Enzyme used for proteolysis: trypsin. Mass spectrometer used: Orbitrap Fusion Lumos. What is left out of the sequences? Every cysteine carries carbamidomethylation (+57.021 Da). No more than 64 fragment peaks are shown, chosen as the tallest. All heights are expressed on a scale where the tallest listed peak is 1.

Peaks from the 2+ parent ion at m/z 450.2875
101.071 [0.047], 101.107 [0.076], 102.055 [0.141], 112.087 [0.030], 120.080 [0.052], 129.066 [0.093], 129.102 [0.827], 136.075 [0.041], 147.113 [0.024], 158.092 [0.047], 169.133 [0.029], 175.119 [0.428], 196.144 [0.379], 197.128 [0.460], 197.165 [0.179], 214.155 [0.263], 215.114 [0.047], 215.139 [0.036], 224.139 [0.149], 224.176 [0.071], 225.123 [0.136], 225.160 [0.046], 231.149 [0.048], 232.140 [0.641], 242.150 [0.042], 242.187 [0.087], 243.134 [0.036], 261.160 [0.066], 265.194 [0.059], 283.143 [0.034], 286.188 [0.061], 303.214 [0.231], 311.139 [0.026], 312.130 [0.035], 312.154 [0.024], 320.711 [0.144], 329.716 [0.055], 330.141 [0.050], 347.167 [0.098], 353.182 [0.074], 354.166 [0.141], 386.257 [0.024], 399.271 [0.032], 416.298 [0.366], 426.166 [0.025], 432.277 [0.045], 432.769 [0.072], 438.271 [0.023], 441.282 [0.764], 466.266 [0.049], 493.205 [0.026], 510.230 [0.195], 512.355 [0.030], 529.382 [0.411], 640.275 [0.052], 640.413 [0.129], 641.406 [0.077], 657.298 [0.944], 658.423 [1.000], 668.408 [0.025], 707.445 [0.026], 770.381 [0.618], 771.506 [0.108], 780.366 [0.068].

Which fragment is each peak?
175.12 y1 +R, 303.21 y2 +K, 416.30 y3 +L, 529.38 y4 +L, 265.19 y4++, 658.42 y5 +E, 329.72 y5++, 771.51 y6 +I, 386.26 y6++, 242.15 b2 +QI, 158.09 y1-NH3, 286.19 y2-NH3, 399.27 y3-NH3, 512.36 y4-NH3, 640.41 y5-H2O, 320.71 y5-H2O++, 224.14 b2-H2O, 225.12 b2-NH3, 353.18 b3-H2O, 354.17 b3-NH3, 466.27 b4-H2O, 707.45 b6-H2O, 101.07 a1, 214.16 a2, 441.28 precursor-H2O++, 215.14 int IE-CO, 243.13 int IE, 101.11 imm(K), 102.06 imm(E), 112.09 imm(R-NH3)

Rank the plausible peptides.
1) QIELLKR 99%
Probably co-isolated: KLFYDGR, 2+, precursor 449.74. Ions: 232.14 y2, 242.19 b2, 347.17 y3, 510.23 y4, 657.30 y5, 770.38 y6